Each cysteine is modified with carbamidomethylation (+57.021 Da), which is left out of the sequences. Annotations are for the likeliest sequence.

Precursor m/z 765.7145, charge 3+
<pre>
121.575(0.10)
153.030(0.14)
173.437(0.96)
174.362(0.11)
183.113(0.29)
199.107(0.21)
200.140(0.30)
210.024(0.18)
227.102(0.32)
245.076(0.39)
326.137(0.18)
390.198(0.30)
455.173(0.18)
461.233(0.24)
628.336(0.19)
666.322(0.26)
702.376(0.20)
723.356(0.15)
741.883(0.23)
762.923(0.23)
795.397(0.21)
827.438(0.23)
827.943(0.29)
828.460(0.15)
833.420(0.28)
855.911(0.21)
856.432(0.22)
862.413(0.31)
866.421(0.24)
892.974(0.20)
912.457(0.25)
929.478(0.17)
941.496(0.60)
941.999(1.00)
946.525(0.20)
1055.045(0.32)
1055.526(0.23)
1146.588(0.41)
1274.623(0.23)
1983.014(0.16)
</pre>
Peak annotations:
390.20,y3 +NEK
461.23,y4 +A
702.38,y6 +QL
833.42,y7 +M
1146.59,y10 +AEI
1274.62,y11 +Q
741.88,y13^2+ +AH
855.91,y15^2+ +VE
912.46,y16^2+ +I
929.48,y8-17
326.14,b3-17
455.17,b4-17
795.40,b7-18
866.42,b8-18
666.32,b12-18^2+
723.36,b13-17^2+
200.14,a2
Putative peptide: QVDEIVEAHQAEIMQLANEK (90%)
Chemical formula: C97H159N27O35S | Calculated monoisotopic mass: 2294.1213 Da | Matched intensity: 37% | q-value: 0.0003 | From protein: Leucine-rich repeat and coiled-coil domain-containing protein 1 (Lrrcc1, Q69ZB0) | Neutral mass: 2294.122 Da | Order not shown by the fragments: Q1-E4, V6-E7, A8-H9, A11-I13, Q15-L16, N18-K20

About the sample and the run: Sample organism: Mus musculus. Testis lysate IP with SLX/SLXL1 antibody on protein A Dynabeads, on-bead trypsin digestion, C18 desalting, nano LC (C18 50 cm, 180 min gradient), Orbitrap Fusion, data-dependent CID. Sample conditions: material: testis lysate; treatment: SLX/SLXL1 antibody immunoprecipitation. For digestion, trypsin was used. Fragmentation mode: HCD.